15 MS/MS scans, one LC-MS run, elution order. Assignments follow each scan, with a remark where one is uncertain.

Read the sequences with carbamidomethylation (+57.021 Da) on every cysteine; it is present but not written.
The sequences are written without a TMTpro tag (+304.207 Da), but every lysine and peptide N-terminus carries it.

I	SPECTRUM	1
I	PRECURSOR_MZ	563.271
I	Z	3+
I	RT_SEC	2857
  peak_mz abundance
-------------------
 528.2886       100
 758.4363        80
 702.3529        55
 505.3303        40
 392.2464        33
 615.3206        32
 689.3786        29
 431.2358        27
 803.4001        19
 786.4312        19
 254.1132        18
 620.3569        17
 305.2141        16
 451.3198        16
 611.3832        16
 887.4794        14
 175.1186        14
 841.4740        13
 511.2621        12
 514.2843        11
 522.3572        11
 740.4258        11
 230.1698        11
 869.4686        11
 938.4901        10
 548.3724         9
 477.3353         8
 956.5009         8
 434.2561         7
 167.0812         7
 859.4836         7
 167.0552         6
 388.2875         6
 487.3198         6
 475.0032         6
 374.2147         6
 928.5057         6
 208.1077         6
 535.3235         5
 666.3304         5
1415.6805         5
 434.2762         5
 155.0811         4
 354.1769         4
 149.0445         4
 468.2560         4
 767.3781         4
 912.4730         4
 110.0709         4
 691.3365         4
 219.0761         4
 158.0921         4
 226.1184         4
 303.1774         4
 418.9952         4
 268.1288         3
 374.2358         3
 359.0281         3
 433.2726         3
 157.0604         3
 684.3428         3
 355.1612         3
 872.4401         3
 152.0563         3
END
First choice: SLDS(+79.97)PTSSPGAGAR with an M+1 precursor - near certain
Chemical formula: C60[13C]7H113N18[15N]2O28P
Bond coverage: 11 of 13
Fragment annotation: 528.29 y6; 702.35 y8; 505.33 b2; 392.25 b1; 615.32 y7; 689.38 b4-98; 431.24 y5; 803.40 y9; 786.43 b5-98; 620.36 b3; 305.21 cleaved tag; 887.48 b6-98; 175.12 y1; 511.26 y6-17; 477.34 a2; 487.32 b2-18; 374.21 y4; 155.08 internal-PG; 354.18 internal-PGAGA; 158.09 y1-17; 226.12 internal-PGA; 303.18 y3; 684.34 y8-18

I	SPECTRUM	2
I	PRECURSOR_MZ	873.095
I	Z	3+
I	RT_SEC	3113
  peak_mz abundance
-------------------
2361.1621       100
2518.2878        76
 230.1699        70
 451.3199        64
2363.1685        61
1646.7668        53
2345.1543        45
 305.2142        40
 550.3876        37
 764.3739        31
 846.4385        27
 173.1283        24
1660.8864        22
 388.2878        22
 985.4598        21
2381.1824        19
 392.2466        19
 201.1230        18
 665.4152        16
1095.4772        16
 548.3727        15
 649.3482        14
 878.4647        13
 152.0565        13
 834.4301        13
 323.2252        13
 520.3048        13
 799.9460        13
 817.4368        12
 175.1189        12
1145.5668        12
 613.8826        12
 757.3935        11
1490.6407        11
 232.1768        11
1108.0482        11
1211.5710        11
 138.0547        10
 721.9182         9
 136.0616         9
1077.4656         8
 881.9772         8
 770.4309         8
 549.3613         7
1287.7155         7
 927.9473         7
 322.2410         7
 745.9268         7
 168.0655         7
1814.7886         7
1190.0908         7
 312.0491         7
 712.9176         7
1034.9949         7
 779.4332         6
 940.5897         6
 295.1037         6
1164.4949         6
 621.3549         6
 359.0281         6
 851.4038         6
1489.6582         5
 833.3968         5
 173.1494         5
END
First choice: SQEDSEDS(+79.97)EEKDVK - very likely
Chemical formula: C87[13C]21H177N20[15N]6O45P
Bond coverage: 11 of 13
Specificity: one end was not made by the enzyme
Fragment annotation: 451.32 y1; 305.21 cleaved tag; 550.39 y2; 764.37 b4; 985.46 b12-98(2+); 392.25 b1; 665.42 y3; 1095.48 b7; 649.35 b3; 878.46 y10-98(2+); 520.30 b2; 613.88 y5(2+); 1077.47 b7-18; 770.43 y8-98(2+); 549.36 y4(2+); 927.95 b11-98(2+); 712.92 y7-98(2+); 1034.99 b13-98(2+); 1164.49 b8-98; 621.35 a3; 851.40 b5; 833.40 b5-18

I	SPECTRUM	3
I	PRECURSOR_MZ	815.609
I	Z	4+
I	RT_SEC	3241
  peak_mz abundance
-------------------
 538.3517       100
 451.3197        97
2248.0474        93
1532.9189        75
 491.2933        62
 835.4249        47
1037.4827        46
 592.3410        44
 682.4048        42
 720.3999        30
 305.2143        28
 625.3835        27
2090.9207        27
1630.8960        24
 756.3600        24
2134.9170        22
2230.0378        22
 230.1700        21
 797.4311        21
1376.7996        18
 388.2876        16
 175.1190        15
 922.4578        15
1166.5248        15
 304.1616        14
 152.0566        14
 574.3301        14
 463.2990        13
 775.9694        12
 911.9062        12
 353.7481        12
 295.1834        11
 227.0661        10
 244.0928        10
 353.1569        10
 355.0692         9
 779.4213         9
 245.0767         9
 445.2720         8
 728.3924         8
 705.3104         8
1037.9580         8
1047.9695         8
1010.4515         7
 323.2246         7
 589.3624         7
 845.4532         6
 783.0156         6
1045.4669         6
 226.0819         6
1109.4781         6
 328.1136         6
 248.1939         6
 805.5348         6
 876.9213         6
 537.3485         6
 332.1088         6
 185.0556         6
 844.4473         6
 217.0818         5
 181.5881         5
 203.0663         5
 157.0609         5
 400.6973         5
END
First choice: WTQDSDENEQERQS(+79.97)DTEDGSSK - very likely / WTQDSDENEQERQSDT(+79.97)EDGSSK - long shot
The peaks do not settle the modification site.
Chemical formula: C116[13C]14H202N33[15N]4O58P
Bond coverage: 13 of 21
Specificity: one end was not made by the enzyme
Fragment annotation (best match): 538.35 y2; 451.32 y1; 491.29 b1; 835.42 b4; 1037.48 b6; 592.34 b2; 682.40 y4; 720.40 b3; 305.21 cleaved tag; 625.38 y3; 2134.92 b15-98; 797.43 y5; 922.46 b5; 1166.52 b7; 574.33 b2-18; 463.30 a1; 911.91 b12(2+); 227.07 internal-DE-18; 244.09 internal-QD; 779.42 y5-18; 245.08 internal-DE; 1010.45 b14-98(2+); 876.92 y13-98(2+); 332.11 internal-SDE; 185.06 internal-DS-18; 217.08 internal-DT; 203.07 internal-DS

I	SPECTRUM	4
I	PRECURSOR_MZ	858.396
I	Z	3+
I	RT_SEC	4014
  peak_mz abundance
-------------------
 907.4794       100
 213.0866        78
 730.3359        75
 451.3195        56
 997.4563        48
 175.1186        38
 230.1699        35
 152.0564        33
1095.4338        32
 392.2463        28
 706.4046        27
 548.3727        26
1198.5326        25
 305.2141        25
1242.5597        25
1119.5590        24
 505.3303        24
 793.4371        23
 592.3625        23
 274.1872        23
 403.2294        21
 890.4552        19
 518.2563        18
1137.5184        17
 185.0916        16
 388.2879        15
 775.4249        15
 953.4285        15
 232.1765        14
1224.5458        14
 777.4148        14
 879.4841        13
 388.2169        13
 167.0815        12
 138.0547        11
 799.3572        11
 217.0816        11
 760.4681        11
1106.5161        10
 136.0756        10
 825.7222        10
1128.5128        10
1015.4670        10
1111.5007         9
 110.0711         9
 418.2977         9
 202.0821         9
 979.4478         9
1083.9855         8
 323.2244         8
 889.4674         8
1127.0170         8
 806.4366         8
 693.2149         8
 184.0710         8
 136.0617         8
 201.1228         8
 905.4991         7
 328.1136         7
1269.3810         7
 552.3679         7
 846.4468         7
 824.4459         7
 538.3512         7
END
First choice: SLSNSNPDISGTPTS(+79.97)PDDEVR with an M+1 precursor - very likely
Chemical formula: C96[13C]7H168N27[15N]2O45P
Bond coverage: 13 of 20
Fragment annotation: 907.48 b6; 213.09 internal-PD; 730.34 y6; 997.46 y9-98; 175.12 y1; 1095.43 y9; 392.25 b1; 706.40 b4; 305.21 cleaved tag; 1242.56 y12-98; 1119.56 b8; 505.33 b2; 793.44 b5; 592.36 b3; 274.19 y2; 403.23 y3; 890.46 b6-17; 518.26 y4; 185.09 internal-PD-28; 775.42 b5-18; 879.48 a6; 799.36 y7-98; 202.08 internal-SN; 889.47 b6-18; 693.21 internal-PTS(+79.97)PDD; 184.07 internal-SN-18; 201.12 internal-LS; 328.11 internal-PDD

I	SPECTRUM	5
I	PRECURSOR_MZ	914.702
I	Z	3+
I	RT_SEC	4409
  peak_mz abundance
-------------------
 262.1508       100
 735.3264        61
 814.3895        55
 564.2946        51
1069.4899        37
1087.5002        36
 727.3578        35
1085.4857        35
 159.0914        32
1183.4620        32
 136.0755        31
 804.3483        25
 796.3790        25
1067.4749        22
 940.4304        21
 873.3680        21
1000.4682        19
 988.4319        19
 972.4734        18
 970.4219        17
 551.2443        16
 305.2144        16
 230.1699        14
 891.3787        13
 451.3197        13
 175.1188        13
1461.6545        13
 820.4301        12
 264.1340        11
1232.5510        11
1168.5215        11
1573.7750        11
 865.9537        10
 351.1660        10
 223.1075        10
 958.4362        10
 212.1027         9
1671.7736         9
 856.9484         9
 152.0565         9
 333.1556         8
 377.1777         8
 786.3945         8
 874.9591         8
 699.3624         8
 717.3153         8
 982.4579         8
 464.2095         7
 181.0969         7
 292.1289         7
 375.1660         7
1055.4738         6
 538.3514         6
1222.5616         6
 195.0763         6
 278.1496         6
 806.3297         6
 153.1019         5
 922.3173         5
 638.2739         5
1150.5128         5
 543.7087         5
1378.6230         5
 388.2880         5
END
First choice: GSDYSWSYQTPPS(+79.97)S(+79.97)PSSSN(+0.98)SR - very likely
Chemical formula: C104[13C]7H163N27[15N]2O48P2
Bond coverage: 13 of 20
Fragment annotation: 262.15 y2; 735.33 y7; 814.39 b5; 564.29 b3; 1069.49 b7-18; 1087.50 b7; 727.36 b4; 159.09 imm W; 136.08 imm Y; 804.35 y8-98; 796.38 b5-18; 1000.47 b6; 972.47 a6; 551.24 y5; 305.21 cleaved tag; 175.12 y1; 1461.65 b10-18; 264.13 internal-YQ-28; 1232.55 b8-18; 377.18 y3; 786.39 a5; 699.36 a4; 717.32 y7-18; 982.46 b6-18; 464.21 y4; 292.13 internal-YQ; 638.27 y6; 1378.62 b9

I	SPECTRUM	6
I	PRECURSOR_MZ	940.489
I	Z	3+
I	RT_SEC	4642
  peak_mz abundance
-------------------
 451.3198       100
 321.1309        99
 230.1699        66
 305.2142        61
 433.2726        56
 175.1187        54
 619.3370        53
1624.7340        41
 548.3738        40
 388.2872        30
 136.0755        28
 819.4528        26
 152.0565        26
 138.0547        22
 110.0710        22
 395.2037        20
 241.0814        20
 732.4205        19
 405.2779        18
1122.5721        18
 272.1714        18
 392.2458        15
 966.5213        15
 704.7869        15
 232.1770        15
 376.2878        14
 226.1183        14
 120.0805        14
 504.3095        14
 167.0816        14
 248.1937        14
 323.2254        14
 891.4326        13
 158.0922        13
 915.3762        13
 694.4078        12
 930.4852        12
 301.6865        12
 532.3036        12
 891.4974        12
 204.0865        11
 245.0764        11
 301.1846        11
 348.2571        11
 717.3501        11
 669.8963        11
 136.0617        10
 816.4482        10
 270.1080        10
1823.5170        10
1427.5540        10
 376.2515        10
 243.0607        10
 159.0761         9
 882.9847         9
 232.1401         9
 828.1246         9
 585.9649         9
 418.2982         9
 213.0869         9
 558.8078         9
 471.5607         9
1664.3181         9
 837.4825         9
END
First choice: QADLSFSS(+79.97)PVEM(+15.99)KNEK with an M+1 precursor - likely / QADLSFS(+79.97)SPVEM(+15.99)KNEK with an M+1 precursor - long shot
The peaks do not settle the modification site.
Fragment annotation (best match): 451.32 y1; 305.21 cleaved tag; 433.27 b1; 619.34 b3; 819.45 b5; 732.42 b4; 405.28 a1; 1122.57 b8-98; 966.52 b6; 120.08 imm F; 504.31 b2; 694.41 y3

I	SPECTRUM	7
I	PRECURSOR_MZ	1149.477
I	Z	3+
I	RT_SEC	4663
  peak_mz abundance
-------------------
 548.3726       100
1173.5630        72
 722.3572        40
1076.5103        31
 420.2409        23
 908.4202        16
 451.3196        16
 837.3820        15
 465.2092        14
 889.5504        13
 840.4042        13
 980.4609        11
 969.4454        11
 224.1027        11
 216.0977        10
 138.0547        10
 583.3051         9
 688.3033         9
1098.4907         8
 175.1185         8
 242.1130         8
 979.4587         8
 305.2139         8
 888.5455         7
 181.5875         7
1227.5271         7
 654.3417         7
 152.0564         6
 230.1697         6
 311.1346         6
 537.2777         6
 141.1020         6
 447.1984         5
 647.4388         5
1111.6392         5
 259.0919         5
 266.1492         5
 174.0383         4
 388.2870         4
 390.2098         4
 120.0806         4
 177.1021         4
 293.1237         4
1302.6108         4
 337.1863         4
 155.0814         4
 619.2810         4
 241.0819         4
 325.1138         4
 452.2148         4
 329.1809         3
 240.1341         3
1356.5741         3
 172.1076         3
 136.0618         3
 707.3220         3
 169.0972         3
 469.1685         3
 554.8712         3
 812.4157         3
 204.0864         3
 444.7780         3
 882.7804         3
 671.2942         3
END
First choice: N(+0.98)Y(+79.97)AGEEEEEGSGSSEGFEPPAADGQFSGAR - very likely
Chemical formula: C135[13C]7H206N35[15N]2O61P
Bond coverage: 11 of 29
Fragment annotation: 1173.56 y12; 722.36 y7; 1076.51 y11; 420.24 b1; 908.42 y9; 837.38 y8; 216.10 internal-SGA; 175.12 y1; 979.46 y10; 305.21 cleaved tag; 537.28 y5; 266.15 internal-PPA; 390.21 y4; 120.08 imm F; 1302.61 y13; 337.19 internal-PPAA; 452.21 internal-PPAAD; 240.13 internal-PAA

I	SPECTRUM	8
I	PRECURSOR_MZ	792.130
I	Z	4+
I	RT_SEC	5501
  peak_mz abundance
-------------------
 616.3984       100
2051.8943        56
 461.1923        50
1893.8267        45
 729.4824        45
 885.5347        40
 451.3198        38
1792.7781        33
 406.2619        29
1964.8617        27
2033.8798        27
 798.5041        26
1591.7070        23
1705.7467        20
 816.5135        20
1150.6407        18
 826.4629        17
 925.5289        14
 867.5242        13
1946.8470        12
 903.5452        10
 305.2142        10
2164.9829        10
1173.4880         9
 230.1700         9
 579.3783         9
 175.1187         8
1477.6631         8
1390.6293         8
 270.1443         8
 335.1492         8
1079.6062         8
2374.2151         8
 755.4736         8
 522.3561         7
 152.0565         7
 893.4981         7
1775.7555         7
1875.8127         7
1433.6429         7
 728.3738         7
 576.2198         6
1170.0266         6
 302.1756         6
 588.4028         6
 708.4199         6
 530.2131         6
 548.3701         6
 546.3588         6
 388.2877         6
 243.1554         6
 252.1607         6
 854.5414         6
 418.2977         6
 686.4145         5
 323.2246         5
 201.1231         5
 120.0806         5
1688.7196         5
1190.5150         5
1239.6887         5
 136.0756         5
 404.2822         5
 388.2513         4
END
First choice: TPLLSSLSATSNNS(+79.97)TVACINRN(+0.98)GSCR - long shot / TPLLSSLSATSNN(+0.98)S(+79.97)TVACINRNGSCR - long shot / TPLLSSLS(+79.97)ATSNNSTVACINRNGSCR with an M+1 precursor - long shot / TPLLSSLSATSNNS(+79.97)TVACIN(+0.98)RNGSCR - long shot
Fragment annotation (best match): 616.40 b3; 2051.89 y19-98; 461.19 y4-18; 1893.83 y17-98; 729.48 b4; 885.53 b6-18; 1792.78 y16-98; 406.26 b1; 1964.86 y18-98; 798.50 b5-18; 1591.71 y14-98; 1705.75 y15-98; 816.51 b5; 903.55 b6; 305.21 cleaved tag; 2164.98 y20-98; 175.12 y1; 1477.66 y13-98; 1390.63 y12-18; 335.15 y2; 576.22 y5-18; 1170.03 y22-98(2+); 588.40 a3; 201.12 internal-LS; 1190.52 y10-18

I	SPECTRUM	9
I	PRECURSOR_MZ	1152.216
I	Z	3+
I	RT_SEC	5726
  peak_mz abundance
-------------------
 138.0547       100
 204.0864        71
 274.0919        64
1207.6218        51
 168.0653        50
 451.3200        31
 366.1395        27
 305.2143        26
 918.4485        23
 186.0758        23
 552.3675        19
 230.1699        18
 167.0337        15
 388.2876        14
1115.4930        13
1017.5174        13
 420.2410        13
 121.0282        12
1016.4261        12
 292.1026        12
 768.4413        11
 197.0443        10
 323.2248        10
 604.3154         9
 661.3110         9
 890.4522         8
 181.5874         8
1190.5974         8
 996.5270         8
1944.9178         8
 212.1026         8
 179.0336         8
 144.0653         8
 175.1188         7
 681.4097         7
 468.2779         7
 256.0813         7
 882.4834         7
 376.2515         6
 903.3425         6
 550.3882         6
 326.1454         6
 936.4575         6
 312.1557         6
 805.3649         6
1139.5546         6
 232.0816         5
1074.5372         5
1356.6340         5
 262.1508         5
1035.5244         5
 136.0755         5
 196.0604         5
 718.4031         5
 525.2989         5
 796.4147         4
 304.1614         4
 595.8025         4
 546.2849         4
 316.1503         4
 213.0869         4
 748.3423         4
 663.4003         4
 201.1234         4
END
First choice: N(+0.98)GSDSGLVGSGSSISDLES(+79.97)LPNNNSETK - very likely
Chemical formula: C126[13C]14H231N34[15N]4O60P
Bond coverage: 10 of 27
Fragment annotation: 1207.62 y8; 451.32 y1; 305.21 cleaved tag; 918.45 b7-18; 552.37 y2; 1017.52 b8-18; 420.24 b1; 768.44 y4; 604.32 y8(2+); 661.31 b4-18; 1190.60 y8-17; 996.53 y6; 681.41 y3; 882.48 y5; 326.15 internal-PNN; 936.46 b7; 805.36 b6-18; 1074.54 b9-18; 1035.52 b8; 595.80 y8-17(2+); 546.28 b3-18; 316.15 internal-ISD; 748.34 b5-18; 663.40 y3-18

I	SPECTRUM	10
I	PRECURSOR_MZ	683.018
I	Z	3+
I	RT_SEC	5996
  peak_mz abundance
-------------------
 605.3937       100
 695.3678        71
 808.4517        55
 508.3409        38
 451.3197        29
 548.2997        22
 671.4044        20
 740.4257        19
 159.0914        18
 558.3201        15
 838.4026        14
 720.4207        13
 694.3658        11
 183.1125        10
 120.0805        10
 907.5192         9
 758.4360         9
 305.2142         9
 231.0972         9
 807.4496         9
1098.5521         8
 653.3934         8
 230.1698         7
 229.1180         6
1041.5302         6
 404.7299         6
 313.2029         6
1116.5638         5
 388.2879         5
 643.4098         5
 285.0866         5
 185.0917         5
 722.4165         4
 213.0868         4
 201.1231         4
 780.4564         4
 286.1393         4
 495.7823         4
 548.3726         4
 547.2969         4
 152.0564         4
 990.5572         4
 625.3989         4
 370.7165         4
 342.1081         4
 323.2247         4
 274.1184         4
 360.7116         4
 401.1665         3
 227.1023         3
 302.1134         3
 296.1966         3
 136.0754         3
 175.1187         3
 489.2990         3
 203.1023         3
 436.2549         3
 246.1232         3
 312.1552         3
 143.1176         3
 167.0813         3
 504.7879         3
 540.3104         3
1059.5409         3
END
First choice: PSS(+79.97)ISWDGLDPGK - very likely
Chemical formula: C76[13C]14H142N17[15N]4O30P
Bond coverage: 5 of 12
Fragment annotation: 605.39 y3; 508.34 y2; 451.32 y1; 671.40 b4-98; 159.09 imm W; 558.32 b3-98; 838.40 b5-18; 720.42 y4; 183.11 internal-IS-18; 758.44 b5-98; 305.21 cleaved tag; 229.12 internal-LD; 1116.56 b8-98; 185.09 internal-DP-28; 213.09 internal-DP; 201.12 internal-IS; 286.14 internal-DGL; 274.12 internal-SW; 360.71 y4(2+); 401.17 internal-DGLD; 302.11 internal-WD; 489.30 b2; 246.12 internal-SW-28; 1059.54 b7-98

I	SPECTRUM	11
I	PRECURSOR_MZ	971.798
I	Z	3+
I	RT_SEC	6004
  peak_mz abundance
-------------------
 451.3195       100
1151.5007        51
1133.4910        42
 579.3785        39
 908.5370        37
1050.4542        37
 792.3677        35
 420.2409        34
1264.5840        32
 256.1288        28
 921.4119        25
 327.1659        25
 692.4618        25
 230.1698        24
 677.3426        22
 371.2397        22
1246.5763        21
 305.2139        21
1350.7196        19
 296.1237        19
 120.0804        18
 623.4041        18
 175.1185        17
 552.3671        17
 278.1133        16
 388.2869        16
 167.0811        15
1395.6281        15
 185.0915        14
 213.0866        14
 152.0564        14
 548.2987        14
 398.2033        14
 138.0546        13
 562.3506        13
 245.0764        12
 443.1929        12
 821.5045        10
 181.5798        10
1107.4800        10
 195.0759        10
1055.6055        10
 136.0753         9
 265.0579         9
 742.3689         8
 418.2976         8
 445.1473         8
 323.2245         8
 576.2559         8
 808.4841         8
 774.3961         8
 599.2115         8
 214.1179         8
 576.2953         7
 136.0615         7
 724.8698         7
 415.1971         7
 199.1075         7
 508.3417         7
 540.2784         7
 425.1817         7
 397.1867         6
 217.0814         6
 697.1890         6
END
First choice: DQEDEETIMPS(+79.97)PTFSELQK with an M+1 precursor - very likely / DQEDEETIMPSPT(+79.97)FSELQK with an M+1 precursor - long shot
The peaks do not settle the modification site.
Chemical formula: C110[13C]14H197N24[15N]4O47PS
Bond coverage: 15 of 18
Fragment annotation (best match): 451.32 y1; 1151.50 b7; 1133.49 b7-18; 579.38 y2; 908.54 y5; 1050.45 b6; 792.37 b4; 420.24 b1; 1264.58 b8; 921.41 b5; 692.46 y3; 677.34 b3; 1246.58 b8-18; 305.21 cleaved tag; 120.08 imm F; 1395.63 b9; 548.30 b2; 562.35 y2-17; 245.08 internal-ED; 821.50 y4; 1055.61 y6; 265.06 internal-PS(+79.97); 199.11 internal-PT; 217.08 internal-SE

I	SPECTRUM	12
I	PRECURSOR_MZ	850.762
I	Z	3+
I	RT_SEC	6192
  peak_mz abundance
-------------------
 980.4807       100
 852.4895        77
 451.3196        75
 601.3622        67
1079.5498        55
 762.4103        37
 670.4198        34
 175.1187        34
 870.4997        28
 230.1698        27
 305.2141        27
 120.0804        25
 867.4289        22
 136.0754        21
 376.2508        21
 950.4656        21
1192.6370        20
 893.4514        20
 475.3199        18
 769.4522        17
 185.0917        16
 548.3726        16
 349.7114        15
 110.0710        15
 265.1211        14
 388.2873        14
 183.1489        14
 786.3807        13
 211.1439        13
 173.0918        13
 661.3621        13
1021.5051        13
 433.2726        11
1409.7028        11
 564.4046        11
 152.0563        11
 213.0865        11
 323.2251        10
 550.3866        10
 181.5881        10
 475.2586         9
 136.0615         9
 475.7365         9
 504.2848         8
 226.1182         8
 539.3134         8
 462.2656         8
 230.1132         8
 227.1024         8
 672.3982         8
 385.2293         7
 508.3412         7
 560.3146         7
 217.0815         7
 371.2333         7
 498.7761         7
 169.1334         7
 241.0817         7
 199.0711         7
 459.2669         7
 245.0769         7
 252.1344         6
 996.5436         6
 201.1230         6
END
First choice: AVGS(+79.97)PATATTDLVSMTTTQGVR with an M+2 precursor - near certain
Chemical formula: C97[13C]7H180N27[15N]2O40PS
Bond coverage: 12 of 21
Fragment annotation: 980.48 y9; 601.36 b4-98; 1079.55 y10; 762.41 y7; 175.12 y1; 870.50 b7-98; 305.21 cleaved tag; 867.43 b6; 376.25 b1; 950.47 b7-18; 1192.64 y11; 893.45 y8; 475.32 b2; 769.45 b6-98; 173.09 internal-AT; 661.36 y6; 1021.51 b8-18; 230.11 internal-TQ; 560.31 y5; 217.08 internal-TD; 199.07 internal-TD-18; 459.27 y4

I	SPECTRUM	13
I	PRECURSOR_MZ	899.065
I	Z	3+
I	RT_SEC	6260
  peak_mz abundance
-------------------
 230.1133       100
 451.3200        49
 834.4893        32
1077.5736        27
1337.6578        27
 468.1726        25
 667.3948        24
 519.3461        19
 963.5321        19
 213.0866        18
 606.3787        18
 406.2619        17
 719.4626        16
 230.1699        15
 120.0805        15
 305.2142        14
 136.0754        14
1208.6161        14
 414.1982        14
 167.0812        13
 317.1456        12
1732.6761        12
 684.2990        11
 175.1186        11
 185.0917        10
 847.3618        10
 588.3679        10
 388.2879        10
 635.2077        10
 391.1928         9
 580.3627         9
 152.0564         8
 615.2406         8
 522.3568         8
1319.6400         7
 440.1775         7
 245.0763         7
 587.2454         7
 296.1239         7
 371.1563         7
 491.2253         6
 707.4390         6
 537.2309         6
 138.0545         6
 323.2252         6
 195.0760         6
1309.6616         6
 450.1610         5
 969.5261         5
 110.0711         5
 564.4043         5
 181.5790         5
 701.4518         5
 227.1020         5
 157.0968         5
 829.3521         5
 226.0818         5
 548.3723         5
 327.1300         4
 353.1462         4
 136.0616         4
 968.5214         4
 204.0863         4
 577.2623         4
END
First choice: TISIDENMEPS(+79.97)PTGDFYPSPN - very likely / TISIDENMEPSPT(+79.97)GDFYPSPN - long shot
The peaks do not settle the modification site.
Chemical formula: C108[13C]7H173N24[15N]2O44PS
Bond coverage: 13 of 20
Specificity: one end was not made by the enzyme
Fragment annotation (best match): 230.11 y2; 834.49 b5; 1077.57 b7; 1337.66 b9; 519.35 b2; 963.53 b6; 213.09 y2-17; 606.38 b3; 406.26 b1; 719.46 b4; 120.08 imm F; 305.21 cleaved tag; 136.08 imm Y; 1208.62 b8; 414.20 y4; 167.08 internal-PS-18; 317.15 y3; 185.09 internal-PS; 588.37 b3-18; 635.21 internal-PS(+79.97)PTGD; 1319.64 b9-18; 245.08 internal-DE; 371.16 internal-PTGD; 1309.66 a9; 701.45 b4-18; 227.10 internal-EP; 157.10 internal-PS-28; 577.26 y5

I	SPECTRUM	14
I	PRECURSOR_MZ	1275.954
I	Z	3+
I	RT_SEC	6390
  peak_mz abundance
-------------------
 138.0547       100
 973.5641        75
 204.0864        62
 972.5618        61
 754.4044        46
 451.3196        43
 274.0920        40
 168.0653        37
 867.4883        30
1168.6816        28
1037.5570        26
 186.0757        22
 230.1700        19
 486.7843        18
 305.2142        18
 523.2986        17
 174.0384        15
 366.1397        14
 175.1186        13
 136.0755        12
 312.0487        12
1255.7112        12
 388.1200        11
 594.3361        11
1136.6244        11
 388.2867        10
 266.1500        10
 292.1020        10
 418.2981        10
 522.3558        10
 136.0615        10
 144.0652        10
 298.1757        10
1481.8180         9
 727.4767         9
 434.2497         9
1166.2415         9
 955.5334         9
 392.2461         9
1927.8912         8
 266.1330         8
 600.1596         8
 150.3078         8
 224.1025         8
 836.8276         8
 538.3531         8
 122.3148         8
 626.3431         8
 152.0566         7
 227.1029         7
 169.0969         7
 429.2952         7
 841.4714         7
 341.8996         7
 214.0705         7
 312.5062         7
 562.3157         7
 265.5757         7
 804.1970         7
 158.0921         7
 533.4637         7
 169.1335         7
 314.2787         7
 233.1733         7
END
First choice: SSFQIT(+79.97)SVTTDYEGPGSPGASDSPVPPALAGPPPR with an M+2 precursor - long shot / SSFQITS(+79.97)VTTDYEGPGSPGASDSPVPPALAGPPPR with an M+2 precursor - long shot / SSFQITSVTTDY(+79.97)EGPGSPGASDSPVPPALAGPPPR with an M+2 precursor - long shot
The peaks do not settle the modification site.
Fragment annotation (best match): 973.56 y10+i; 972.56 y10; 754.40 b4; 867.49 b5; 1168.68 y12; 1037.56 b7-98; 486.78 y10(2+); 305.21 cleaved tag; 523.30 y5; 175.12 y1; 136.08 imm Y; 1255.71 y13; 594.34 y6; 1136.62 b8-98; 266.15 internal-PPA; 955.53 y10-17; 392.25 b1; 626.34 b3; 158.09 y1-17

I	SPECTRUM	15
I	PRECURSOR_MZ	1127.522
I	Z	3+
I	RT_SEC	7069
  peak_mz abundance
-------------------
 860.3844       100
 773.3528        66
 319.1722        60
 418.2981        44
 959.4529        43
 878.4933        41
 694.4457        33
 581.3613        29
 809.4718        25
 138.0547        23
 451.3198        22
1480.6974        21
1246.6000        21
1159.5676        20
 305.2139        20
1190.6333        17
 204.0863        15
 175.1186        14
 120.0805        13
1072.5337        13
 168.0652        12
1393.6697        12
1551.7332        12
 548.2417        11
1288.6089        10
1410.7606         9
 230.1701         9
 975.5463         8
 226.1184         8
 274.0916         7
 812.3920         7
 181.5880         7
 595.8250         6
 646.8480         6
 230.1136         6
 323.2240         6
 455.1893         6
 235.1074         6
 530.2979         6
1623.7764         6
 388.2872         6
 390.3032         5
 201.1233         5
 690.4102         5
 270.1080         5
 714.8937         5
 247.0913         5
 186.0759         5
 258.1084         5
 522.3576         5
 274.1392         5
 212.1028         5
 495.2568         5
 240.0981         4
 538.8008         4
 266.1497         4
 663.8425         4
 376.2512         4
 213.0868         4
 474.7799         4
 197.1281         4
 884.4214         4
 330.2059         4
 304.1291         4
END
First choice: IYIDS(+79.97)PTNTS(+79.97)ISAASFSSLVSPQGGDGSR with an M+2 precursor - toss-up / IYIDS(+79.97)PTNTSIS(+79.97)AASFSSLVSPQGGDGSR with an M+2 precursor - toss-up / IYIDS(+79.97)PTNT(+79.97)SISAASFSSLVSPQGGDGSR with an M+2 precursor - long shot
The peaks do not settle the modification site.
Fragment annotation (best match): 860.38 y9; 773.35 y8; 319.17 y3; 418.30 b1; 959.45 y10; 878.49 b5-98; 694.45 b3; 581.36 b2; 809.47 b4; 1480.70 y15; 1246.60 y13; 1159.57 y12; 305.21 cleaved tag; 1190.63 b8-98; 175.12 y1; 120.08 imm F; 1072.53 y11; 1393.67 y14; 1551.73 y16; 548.24 y6; 1288.61 b8; 975.55 b6-98; 226.12 internal-PQ; 230.11 internal-SAA; 455.19 internal-PQGGD; 235.11 internal-SF; 390.30 a1; 201.12 internal-IS; 212.10 internal-SAA-18

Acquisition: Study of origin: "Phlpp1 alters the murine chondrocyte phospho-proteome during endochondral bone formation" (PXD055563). The sample comes from Mus musculus. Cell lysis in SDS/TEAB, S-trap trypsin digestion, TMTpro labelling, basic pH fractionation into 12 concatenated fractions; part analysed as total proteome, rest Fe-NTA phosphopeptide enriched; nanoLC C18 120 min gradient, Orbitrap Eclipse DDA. Sample details: material: chondrocytes; extract: phosphopeptide enriched (Fe-NTA); fraction: 10. Protease: trypsin.